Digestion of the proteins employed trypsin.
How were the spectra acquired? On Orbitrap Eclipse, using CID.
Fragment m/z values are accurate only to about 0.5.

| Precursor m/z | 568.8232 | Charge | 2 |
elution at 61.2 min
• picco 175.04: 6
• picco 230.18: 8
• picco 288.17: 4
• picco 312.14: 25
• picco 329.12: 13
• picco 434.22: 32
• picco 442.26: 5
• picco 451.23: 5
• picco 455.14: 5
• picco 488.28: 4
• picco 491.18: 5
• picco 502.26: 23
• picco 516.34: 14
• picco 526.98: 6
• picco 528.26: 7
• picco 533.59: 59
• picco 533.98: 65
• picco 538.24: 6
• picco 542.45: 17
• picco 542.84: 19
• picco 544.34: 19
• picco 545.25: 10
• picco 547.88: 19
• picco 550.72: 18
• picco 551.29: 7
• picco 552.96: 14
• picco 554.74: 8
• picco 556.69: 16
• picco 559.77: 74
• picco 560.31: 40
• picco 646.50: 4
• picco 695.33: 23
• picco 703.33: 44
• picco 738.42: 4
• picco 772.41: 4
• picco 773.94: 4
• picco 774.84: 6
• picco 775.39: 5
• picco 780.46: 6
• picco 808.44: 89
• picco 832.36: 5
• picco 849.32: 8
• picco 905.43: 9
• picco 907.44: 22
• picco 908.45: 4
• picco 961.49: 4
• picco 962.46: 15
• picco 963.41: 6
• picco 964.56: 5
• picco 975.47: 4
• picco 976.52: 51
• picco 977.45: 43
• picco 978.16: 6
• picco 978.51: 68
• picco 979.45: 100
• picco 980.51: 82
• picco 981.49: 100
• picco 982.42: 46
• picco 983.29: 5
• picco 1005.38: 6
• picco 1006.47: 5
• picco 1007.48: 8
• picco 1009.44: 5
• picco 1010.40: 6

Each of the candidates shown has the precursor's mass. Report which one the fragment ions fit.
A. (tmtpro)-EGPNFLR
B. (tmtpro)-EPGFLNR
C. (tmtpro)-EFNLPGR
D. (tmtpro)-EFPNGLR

The answer is (tmtpro)-EFNLPGR, option C. How many b and y ions does each candidate match? 8 for A, 4 for B, 10 for C and 8 for D.

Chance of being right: 99%
Peak identities: 175.04 is y1; 312.14 is y3-NH3; 329.12 is y3; 434.22 is b1; 442.26 is y4; 538.24 is y5-H2O; 559.77 is p-H2O^2; 695.33 is b3; 703.33 is y6; 780.46 is a4; 808.44 is b4; 905.43 is b5; 962.46 is b6; 963.41 is b6 iso1